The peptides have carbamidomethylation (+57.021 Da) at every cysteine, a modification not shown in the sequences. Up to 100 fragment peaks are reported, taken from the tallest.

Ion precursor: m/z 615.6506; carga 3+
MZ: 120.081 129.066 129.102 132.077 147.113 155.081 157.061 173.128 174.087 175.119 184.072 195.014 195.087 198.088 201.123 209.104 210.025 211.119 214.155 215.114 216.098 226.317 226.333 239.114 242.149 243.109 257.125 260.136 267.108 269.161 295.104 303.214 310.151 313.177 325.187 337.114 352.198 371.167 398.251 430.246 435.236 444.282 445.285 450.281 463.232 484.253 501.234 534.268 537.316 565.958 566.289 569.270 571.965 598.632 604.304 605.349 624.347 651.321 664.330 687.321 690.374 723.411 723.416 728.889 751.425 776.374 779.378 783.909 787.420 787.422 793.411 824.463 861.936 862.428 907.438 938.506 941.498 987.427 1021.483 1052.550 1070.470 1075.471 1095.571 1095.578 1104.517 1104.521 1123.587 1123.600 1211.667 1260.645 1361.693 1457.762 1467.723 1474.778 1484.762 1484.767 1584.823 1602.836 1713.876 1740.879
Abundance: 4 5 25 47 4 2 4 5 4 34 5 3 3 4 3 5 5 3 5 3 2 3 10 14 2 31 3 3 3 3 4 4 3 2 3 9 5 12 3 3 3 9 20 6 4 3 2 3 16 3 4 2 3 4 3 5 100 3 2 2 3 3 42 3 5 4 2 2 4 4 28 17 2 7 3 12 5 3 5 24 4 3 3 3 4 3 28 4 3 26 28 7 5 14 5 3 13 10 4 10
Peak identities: 120.08 (imm(F)), 173.13 (int(TV-CO)), 175.12 (y1), 198.09 (int(NT-H2O)), 201.12 (int(TV)), 209.10 (int(HA)), 211.12 (int(TH-CO)), 214.16 (int(QI-CO)), 215.11 (a2), 216.10 (int(NT)), 239.11 (int(TH)), 242.15 (int(QI)), 243.11 (b2), 257.13 (int(QQ)), 269.16 (y4^2), 303.21 (y2), 310.15 (int(THA)), 352.20 (int(ITH)), 371.17 (b3), 450.28 (y3), 484.25 (b4), 537.32 (y4), 624.35 (y5), 723.42 (y6), 728.89 (y13-H2O^2), 776.37 (b7-NH3), 793.41 (y14-NH3^2), 824.46 (y7), 907.44 (b8), 938.51 (y8), 1021.48 (b9), 1052.55 (y9), 1104.52 (b10-H2O), 1123.59 (y10), 1260.65 (y11), 1361.69 (y12), 1457.76 (y13-NH3), 1474.78 (y13), 1584.82 (y14-H2O), 1602.84 (y14), 1713.88 (y15-NH3)
Peptide call: NQQITHANNTVSSFKR (confidence 99%)
Chemical formula: C77H125N27O26; Backbone bonds with an ion: 14 of 15; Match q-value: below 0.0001; Organism: Rattus norvegicus

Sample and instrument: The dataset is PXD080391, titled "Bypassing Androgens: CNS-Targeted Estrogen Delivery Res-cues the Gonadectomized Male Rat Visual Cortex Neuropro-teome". Source species: Rattus norvegicus. Recorded for this sample: strain: Brown Norway; material: visual cortex; treatment: orchiectomy. For digestion, trypsin was used. Instrument | Orbitrap Exploris 480.